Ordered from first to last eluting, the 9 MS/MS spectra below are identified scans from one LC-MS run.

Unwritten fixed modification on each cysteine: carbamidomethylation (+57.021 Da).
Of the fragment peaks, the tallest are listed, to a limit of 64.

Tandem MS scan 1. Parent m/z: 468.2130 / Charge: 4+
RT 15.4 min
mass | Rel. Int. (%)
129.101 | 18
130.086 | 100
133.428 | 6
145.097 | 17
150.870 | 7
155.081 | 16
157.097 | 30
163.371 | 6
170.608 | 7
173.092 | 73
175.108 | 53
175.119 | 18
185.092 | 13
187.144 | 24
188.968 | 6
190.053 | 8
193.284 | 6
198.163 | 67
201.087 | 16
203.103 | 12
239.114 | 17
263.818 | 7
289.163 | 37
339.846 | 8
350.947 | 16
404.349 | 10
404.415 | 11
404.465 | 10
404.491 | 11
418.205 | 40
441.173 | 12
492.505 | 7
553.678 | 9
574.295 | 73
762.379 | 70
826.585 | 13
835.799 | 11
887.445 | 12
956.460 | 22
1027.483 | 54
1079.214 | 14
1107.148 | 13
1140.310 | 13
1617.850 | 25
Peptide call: TTAESDTHAGHSTGVEGGR
Probability correct: 90%
Peak assignments:
y1	175.119
y3	289.163
y4	418.205
y6	574.295
y8	762.379
y10	956.460
b2	203.103
b2-H2O	185.092
a2	175.108
internal SDTH	441.173

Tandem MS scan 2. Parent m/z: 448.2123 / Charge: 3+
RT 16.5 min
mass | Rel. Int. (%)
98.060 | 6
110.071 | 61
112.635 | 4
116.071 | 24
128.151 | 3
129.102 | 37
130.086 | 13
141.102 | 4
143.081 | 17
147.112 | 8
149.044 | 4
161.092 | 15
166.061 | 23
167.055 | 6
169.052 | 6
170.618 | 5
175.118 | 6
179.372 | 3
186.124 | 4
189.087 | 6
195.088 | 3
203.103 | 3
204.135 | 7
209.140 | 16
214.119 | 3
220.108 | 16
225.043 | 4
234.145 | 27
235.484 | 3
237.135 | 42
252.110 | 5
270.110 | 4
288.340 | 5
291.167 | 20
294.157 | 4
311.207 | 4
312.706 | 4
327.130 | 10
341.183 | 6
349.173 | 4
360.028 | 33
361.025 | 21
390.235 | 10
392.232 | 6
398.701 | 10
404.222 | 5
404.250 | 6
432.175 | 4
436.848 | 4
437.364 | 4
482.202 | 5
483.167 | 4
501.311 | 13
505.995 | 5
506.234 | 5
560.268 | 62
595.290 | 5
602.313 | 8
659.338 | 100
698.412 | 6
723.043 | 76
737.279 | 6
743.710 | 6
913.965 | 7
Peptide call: STTEHNLPNDSK
Probability correct: 90%
Peak assignments:
y1	147.112
y2	234.145
y3	349.173
y5	560.268
b2	189.087
y1-H2O	129.102
y1-NH3	130.086
b6-NH3²⁺	327.130
a2	161.092
internal TEHN	482.202
imm(H)	110.071
Likely interfering peptide: VHGPDVSGK, charge 2, m/z 448.24; its peaks: y2 204.135, b2 237.135, y3 291.167, b3 294.157, y4 390.235, b5 506.234, y6 602.313, y7 659.338

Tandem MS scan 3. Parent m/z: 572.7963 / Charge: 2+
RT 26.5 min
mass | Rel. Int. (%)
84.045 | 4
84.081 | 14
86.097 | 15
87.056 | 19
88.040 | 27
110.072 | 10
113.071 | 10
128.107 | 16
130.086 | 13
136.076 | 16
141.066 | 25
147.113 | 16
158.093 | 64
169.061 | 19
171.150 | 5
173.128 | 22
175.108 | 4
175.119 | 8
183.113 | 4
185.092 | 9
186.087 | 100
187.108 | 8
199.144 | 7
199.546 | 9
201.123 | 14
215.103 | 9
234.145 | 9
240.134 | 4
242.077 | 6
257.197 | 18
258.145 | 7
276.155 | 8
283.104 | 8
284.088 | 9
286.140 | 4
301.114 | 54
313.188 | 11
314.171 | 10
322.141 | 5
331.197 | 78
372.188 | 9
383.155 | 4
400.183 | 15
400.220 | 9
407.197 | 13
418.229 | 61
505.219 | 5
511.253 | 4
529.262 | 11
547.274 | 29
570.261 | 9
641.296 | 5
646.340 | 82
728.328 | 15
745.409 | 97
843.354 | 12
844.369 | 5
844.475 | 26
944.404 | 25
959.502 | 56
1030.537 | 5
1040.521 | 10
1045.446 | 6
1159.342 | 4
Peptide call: NADVVVESPSK
Probability correct: 99%
Peak assignments:
y1	147.113
y2	234.145
y3	331.197
y4	418.229
y5	547.274
y6	646.340
y7	745.409
y8	844.475
y9	959.502
y10	1030.537
b2	186.087
b3	301.114
b4	400.183
y1-NH3	130.086
y3-H2O	313.188
y3-NH3	314.171
y4-H2O	400.220
y5-H2O	529.262
b2-NH3	169.061
b3-H2O	283.104
b3-NH3	284.088
b4-NH3	383.155
a1	87.056
a2	158.093
a4	372.188
internal VV-CO	171.150
internal SP	185.092
internal DV-CO	187.108
internal VV	199.144
internal DV	215.103
internal ADV	286.140
imm(E-H2O)	84.045
imm(K-NH3)	84.081
imm(D)	88.040
Likely interfering peptide: VTTDSAYMEK, charge 2, m/z 572.76; its peaks: b2 201.123, y2 276.155, y3 407.197, y4 570.261, y5 641.296, y6 728.328, y7 843.354, y8 944.404, y9 1045.446

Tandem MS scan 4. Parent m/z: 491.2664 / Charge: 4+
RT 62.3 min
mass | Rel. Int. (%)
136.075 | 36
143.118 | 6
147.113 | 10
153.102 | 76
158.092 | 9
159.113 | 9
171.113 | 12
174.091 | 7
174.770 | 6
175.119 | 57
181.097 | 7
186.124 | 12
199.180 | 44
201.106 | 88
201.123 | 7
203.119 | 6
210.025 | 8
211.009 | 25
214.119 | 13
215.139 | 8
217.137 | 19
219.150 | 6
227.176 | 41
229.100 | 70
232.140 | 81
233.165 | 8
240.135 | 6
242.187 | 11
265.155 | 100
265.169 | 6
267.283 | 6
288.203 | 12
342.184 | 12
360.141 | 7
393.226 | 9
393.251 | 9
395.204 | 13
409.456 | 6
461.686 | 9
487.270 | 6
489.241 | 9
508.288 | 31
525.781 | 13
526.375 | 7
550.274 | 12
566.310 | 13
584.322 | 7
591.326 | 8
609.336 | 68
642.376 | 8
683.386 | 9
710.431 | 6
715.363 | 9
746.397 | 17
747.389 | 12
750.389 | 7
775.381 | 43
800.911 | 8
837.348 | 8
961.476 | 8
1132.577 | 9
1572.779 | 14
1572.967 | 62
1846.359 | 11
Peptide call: MPMIKNVVASVFRQEGR
Probability correct: 90%
Peak assignments:
y1	175.119
y2	232.140
y3²⁺	181.097
y4	489.241
b2	229.100
b3	360.141
b6	715.363
y1-NH3	158.092
y6-NH3	775.381
y8-NH3	961.476
a2	201.106
internal PMI	342.184
internal MIKN	487.270
internal PMIKN	584.322
internal PMIKNV	683.386

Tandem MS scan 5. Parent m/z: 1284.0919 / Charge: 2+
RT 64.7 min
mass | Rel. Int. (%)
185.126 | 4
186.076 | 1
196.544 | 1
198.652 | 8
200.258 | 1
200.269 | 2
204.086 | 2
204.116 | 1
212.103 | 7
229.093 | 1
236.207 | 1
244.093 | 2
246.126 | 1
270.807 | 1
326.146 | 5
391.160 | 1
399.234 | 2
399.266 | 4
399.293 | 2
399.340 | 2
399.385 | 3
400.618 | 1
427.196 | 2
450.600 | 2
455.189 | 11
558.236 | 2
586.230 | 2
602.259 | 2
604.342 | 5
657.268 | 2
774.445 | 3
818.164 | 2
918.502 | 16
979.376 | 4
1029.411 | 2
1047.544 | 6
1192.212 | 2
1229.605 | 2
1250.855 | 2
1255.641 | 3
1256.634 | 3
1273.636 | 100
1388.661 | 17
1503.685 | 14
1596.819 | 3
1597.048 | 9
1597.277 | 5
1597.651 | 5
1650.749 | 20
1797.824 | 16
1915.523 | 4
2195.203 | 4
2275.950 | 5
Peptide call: AIMPNNEFFDDPEEGSGLGGTTLR
Probability correct: 90%
Peak assignments:
y6	604.342
y8	774.445
y10	918.502
y11	1047.544
y13	1273.636
y14	1388.661
y15	1503.685
y16	1650.749
y17	1797.824
b2	185.126
y13-H2O	1255.641
internal PN	212.103
internal NN	229.093
internal NE	244.093
internal PNN	326.146
internal NEF	391.160
internal PNNE	455.189
internal PNNEF	602.259
y13-H2O 13C	1256.634

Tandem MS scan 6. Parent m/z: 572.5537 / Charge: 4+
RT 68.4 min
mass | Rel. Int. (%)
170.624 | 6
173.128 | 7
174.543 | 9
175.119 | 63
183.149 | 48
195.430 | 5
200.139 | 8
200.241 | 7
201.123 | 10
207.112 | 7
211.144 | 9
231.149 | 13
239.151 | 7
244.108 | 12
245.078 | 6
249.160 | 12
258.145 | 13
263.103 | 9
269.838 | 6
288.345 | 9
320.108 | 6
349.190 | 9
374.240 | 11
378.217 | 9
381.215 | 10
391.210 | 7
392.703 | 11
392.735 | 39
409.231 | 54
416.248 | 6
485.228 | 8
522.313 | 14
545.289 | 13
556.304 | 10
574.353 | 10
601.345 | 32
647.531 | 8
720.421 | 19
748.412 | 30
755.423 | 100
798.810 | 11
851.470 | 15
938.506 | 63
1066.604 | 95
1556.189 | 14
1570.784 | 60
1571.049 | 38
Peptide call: SFRPIFFDEPLSSELLPHR
Probability correct: 90%
Peak assignments:
y1	175.119
y3	409.231
y4	522.313
y7	851.470
y8	938.506
b3	391.210
b5	601.345
b6	748.412
a2	207.112
a6	720.421

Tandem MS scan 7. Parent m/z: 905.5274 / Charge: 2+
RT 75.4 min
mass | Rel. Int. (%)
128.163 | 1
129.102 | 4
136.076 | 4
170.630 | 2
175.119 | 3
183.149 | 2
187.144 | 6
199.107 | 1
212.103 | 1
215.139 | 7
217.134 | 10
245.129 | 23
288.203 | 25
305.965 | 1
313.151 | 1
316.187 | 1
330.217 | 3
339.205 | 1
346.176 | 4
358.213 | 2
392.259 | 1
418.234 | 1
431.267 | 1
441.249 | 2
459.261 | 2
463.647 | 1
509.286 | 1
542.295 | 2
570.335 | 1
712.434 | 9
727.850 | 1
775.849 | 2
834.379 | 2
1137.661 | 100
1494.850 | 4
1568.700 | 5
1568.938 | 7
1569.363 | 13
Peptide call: TITPFIPNTIPVIDIR
Probability correct: 90%
Peak assignments:
y1	175.119
y2	288.203
y6	712.434
y10	1137.661
b2	215.139
b3	316.187
b5-H2O	542.295
a2	187.144
internal TP	199.107
internal PN	212.103
internal PF-CO	217.134
internal PF	245.129
internal PNT	313.151
internal TPF	346.176
internal PFI	358.213
internal ITPF	459.261

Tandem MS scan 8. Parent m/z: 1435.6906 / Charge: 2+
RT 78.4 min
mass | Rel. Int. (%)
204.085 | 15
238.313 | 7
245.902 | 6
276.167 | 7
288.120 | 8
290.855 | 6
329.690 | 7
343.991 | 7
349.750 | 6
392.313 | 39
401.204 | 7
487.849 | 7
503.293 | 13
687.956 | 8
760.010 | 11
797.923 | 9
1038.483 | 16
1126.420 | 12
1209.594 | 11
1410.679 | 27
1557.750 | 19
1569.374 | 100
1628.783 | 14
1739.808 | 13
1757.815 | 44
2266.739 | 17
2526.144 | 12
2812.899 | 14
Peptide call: LSEALEQENVEAFTTAVQEYDNITR
Probability correct: 90%
Peak assignments:
y2	276.167
y4	503.293
y8	1038.483
y12	1410.679
y13	1557.750
y14	1628.783
y15	1757.815
b4	401.204
y15-H2O	1739.808
internal SEA	288.120

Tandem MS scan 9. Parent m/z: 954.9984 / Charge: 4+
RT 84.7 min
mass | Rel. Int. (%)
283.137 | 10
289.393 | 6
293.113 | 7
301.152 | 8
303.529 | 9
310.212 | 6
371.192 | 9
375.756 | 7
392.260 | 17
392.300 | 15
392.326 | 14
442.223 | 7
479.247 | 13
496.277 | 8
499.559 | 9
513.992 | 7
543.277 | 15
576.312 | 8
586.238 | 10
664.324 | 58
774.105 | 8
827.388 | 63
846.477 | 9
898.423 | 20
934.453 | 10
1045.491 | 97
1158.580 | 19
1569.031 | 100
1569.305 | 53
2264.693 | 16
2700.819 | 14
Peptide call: ATQLEVYEIVAKPIVADVLNGYNGTIFAYGQTSSGK
Probability correct: 90%
Peak assignments:
y5	479.247
y7	664.324
y8	827.388
y9	898.423
y10	1045.491
y11	1158.580
b3	301.152
b5	543.277
b8	934.453
b3-H2O	283.137
internal YE	293.113
internal PIV	310.212
internal QLE	371.192
internal PIVAD	496.277

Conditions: The sample was sourced from Schistosoma mansoni. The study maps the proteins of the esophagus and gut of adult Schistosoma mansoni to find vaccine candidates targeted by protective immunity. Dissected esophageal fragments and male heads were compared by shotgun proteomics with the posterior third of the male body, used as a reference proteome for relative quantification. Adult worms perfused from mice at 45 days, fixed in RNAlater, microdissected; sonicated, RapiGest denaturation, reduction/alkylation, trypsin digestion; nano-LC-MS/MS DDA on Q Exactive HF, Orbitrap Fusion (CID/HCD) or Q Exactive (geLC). Sample conditions: material: esophageal fragment; time: adult, 45 days after mouse infection. Peptides were generated by digestion with trypsin.